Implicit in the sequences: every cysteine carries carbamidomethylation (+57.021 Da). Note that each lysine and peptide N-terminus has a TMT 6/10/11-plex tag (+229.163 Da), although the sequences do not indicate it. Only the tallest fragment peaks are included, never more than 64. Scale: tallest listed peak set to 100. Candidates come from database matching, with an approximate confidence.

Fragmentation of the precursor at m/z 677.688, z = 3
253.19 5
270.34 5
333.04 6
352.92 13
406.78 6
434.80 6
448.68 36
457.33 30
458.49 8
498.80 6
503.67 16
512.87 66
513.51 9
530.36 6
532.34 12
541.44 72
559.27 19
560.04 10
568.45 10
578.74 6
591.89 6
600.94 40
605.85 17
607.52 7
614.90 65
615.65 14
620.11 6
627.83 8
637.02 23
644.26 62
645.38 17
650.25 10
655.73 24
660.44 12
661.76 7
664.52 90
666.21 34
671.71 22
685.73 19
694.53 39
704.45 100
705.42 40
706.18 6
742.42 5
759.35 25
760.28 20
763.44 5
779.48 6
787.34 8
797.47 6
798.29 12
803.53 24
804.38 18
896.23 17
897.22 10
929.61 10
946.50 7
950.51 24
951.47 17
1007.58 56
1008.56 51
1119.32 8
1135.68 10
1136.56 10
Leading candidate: VEADDHQGFVPAVYVR
Assignment confidence: 99%
Calculated monoisotopic mass: 2030.0424 Da
Matched intensity: 66%
Backbone bonds with an ion: 10 of 15
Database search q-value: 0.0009
Source protein: Spectrin alpha chain, erythrocytic 1 (Spta1, P08032)
Position in protein: 1015-1030
Measured neutral mass: 2030.042 Da
Stretches of unproven order: V1-E2, A3-D4, A12-V13, Y14-R16
Peak assignments: {"y6++": 352.92, "b6++": 448.68, "b7++": 512.87, "b8-H2O++": 532.34, "b8++": 541.44, "y10++ or y15+++": 568.45, "b9-H2O++": 605.85, "y5": 607.52, "b9++": 614.90, "y11++": 637.02, "b4": 644.26, "b4 isotope": 645.38, "b10++": 664.52, "p-H2O+++": 671.71, "y12++": 694.53, "y6": 704.45, "y6 isotope": 705.42, "b5": 759.35, "y14++": 787.34, "b13++": 798.29, "y7": 803.53, "b6": 896.23, "b6 isotope": 897.22, "y8": 950.51, "y8 isotope": 951.47, "y9": 1007.58, "y10": 1135.68}

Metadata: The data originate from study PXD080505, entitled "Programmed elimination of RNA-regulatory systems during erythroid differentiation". The study's record names Homo sapiens and Mus musculus. Recorded for this sample: material: sorted blood reticulocytes; method: TMT multiplexed, SPS-MS3 with FAIMS; fraction: BPRP fraction 12. Protease: trypsin. For these spectra the fragmentation method was CID. The fragment scans are low resolution (about ±0.5 m/z).